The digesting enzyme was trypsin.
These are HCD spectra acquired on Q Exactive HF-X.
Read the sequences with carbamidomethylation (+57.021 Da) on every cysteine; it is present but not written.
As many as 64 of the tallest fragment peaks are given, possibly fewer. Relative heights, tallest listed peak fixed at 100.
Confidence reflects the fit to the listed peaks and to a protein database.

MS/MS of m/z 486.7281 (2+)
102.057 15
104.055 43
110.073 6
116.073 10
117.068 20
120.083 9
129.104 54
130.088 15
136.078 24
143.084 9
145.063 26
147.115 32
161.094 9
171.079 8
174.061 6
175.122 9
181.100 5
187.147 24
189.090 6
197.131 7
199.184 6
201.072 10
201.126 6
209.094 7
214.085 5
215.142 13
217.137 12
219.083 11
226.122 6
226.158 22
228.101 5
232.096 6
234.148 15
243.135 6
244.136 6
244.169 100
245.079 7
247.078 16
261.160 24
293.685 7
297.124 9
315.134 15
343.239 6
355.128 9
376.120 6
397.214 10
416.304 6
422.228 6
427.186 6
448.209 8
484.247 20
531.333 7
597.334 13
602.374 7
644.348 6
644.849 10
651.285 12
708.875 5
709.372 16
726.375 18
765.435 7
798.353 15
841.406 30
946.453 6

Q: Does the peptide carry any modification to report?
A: Yes - deamidation on N2.

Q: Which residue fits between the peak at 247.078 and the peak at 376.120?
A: Gap of 129.042 observed, consistent with residue mass 129.043 for glutamate (E).

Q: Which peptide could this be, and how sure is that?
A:
1. MN[+0.9840]ELSYSK (0.99)

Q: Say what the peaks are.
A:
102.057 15 immonium E
104.055 43 immonium M
110.073 6 ?
116.073 10 ?
117.068 20 ?
120.083 9 ?
129.104 54 y1-H2O
130.088 15 y1-NH3
136.078 24 immonium Y
143.084 9 ?
145.063 26 ?
147.115 32 y1
161.094 9 ?
171.079 8 ?
174.061 6 ?
175.122 9 ?
181.100 5 ?
187.147 24 ?
189.090 6 ?
197.131 7 ?
199.184 6 ?
201.072 10 ?
201.126 6 ?
209.094 7 ?
214.085 5 ?
215.142 13 ?
217.137 12 ?
219.083 11 a2
226.122 6 ?
226.158 22 ?
228.101 5 ?
232.096 6 ?
234.148 15 y2
243.135 6 ?
244.136 6 ?
244.169 100 ?
245.079 7 ?
247.078 16 b2
261.160 24 ?
293.685 7 ?
297.124 9 ?
315.134 15 ?
343.239 6 ?
355.128 9 ?
376.120 6 b3
397.214 10 y3
416.304 6 ?
422.228 6 ?
427.186 6 ?
448.209 8 ?
484.247 20 y4
531.333 7 ?
597.334 13 y5
602.374 7 ?
644.348 6 ?
644.849 10 ?
651.285 12 ?
708.875 5 ?
709.372 16 ?
726.375 18 y6
765.435 7 ?
798.353 15 ?
841.406 30 y7
946.453 6 ?

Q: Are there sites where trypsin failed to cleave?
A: None.

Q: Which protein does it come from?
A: Large ribosomal subunit protein bL20 (rplT, A0A1D2LY64, Brochothrix thermosphacta), residues 71 to 78.